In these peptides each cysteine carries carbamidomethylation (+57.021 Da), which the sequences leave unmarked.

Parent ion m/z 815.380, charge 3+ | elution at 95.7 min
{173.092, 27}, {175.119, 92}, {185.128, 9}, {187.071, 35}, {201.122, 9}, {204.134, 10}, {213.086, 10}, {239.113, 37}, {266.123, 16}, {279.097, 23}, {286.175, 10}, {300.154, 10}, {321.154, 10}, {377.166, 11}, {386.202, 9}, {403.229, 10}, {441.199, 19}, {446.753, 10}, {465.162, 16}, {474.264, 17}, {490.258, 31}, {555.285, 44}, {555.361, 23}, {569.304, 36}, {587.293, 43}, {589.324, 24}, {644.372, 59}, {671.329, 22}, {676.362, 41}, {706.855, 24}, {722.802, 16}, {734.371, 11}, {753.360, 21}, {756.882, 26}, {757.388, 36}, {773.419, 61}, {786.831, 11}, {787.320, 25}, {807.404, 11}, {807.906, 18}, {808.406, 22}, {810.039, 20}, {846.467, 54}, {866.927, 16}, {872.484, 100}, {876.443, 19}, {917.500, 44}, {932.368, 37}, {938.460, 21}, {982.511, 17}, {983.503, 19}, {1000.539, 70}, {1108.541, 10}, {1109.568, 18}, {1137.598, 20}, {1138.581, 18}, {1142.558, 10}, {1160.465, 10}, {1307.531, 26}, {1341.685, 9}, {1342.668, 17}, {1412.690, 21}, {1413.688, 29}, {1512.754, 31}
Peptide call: ADYDQTHTPMFHQVEGLALDR (99%)
Modified residues: none
Bonds covered: 13 of 20
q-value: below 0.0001
Taxon: Ruegeria pomeroyi
Identified fragments:
{173.092, 27} [?], {175.119, 92} [y1], {185.128, 9} [LA internal], {187.071, 35} [b2], {201.122, 9} [?], {204.134, 10} [?], {213.086, 10} [?], {239.113, 37} [TH internal], {266.123, 16} [HQ internal], {279.097, 23} [DY internal], {286.175, 10} [?], {300.154, 10} [EGL internal], {321.154, 10} [?], {377.166, 11} [?], {386.202, 9} [y3-NH3], {403.229, 10} [y3], {441.199, 19} [?], {446.753, 10} [?], {465.162, 16} [b4], {474.264, 17} [y4], {490.258, 31} [?], {555.285, 44} [?], {555.361, 23} [?], {569.304, 36} [y10++], {587.293, 43} [?], {589.324, 24} [?], {644.372, 59} [y6], {671.329, 22} [?], {676.362, 41} [?], {706.855, 24} [?], {722.802, 16} [b12++], {734.371, 11} [?], {753.360, 21} [y19+++], {756.882, 26} [y13++], {757.388, 36} [y13++ iso1], {773.419, 61} [y7], {786.831, 11} [b13++], {787.320, 25} [?], {807.404, 11} [y14++], {807.906, 18} [y14++ iso1], {808.406, 22} [y14++ iso2], {810.039, 20} [?], {846.467, 54} [?], {866.927, 16} [y15-H2O++], {872.484, 100} [y8], {876.443, 19} [?], {917.500, 44} [?], {932.368, 37} [b8], {938.460, 21} [?], {982.511, 17} [?], {983.503, 19} [y9-NH3], {1000.539, 70} [y9], {1108.541, 10} [?], {1109.568, 18} [?], {1137.598, 20} [y10], {1138.581, 18} [?], {1142.558, 10} [?], {1160.465, 10} [b10], {1307.531, 26} [b11], {1341.685, 9} [?], {1342.668, 17} [?], {1412.690, 21} [?], {1413.688, 29} [?], {1512.754, 31} [y13]

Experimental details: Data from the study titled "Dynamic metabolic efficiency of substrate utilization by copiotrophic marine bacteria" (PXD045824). Species listed for the study: Alteromonas macleodii and Ruegeria pomeroyi DSS-3. Experimental condition: strain: DSS-3; material: cells; medium: acetate. Digestion enzyme: trypsin. For these measurements the instrument was Orbitrap Fusion.